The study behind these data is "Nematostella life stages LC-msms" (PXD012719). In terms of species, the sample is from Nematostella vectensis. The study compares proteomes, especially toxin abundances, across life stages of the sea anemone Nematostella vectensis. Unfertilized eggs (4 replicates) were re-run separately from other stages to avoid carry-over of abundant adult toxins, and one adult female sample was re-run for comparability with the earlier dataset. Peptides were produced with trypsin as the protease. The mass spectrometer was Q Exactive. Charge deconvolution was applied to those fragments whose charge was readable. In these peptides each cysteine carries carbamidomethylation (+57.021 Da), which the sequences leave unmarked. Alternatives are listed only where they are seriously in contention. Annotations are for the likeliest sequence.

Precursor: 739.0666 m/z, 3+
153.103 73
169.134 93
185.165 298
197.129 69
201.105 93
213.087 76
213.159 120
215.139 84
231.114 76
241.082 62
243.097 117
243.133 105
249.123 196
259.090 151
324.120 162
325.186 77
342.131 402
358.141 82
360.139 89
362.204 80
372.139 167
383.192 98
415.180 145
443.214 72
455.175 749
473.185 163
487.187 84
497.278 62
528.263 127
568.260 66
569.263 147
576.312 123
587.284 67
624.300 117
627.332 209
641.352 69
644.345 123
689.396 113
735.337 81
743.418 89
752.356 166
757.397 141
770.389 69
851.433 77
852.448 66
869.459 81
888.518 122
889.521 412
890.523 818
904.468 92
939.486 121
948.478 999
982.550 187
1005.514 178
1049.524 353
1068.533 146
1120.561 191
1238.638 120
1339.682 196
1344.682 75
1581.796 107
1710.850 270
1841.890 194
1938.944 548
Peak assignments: 362.204 is y4, 624.300 is y6 +FD, 752.356 is y7 +Q, 851.433 is y8 +V, 948.478 is y9 +P, 1049.524 is y10 +T, 1120.561 is y11 +A, 213.159 is b2 +IV, 443.214 is b4 +N[+0.9840]D, 627.332 is b6 +IA, 982.550 is b9 +LIE, 735.337 is y7-NH3, 1344.682 is y13-H2O, 185.165 is a2, 325.186 is int PVQ, 415.180 is int N[+0.9840]DIA, 587.284 is int PVQFD
Best match: IVN[+0.9840]DIALIELATPVQFDSAGK
Conf.: 95%
Runners-up: none
PTMs: deamidation on N3
Chemical formula: C100H163N23O33
Calculated mass: 2214.1784 Da
Mass error: -0.2 ppm
Intensity explained: 30%
Backbone bonds with an ion: 11 of 20
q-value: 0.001
Protein: Peptidase S1 domain-containing protein (NEMVEDRAFT_v1g25219, A7RW61)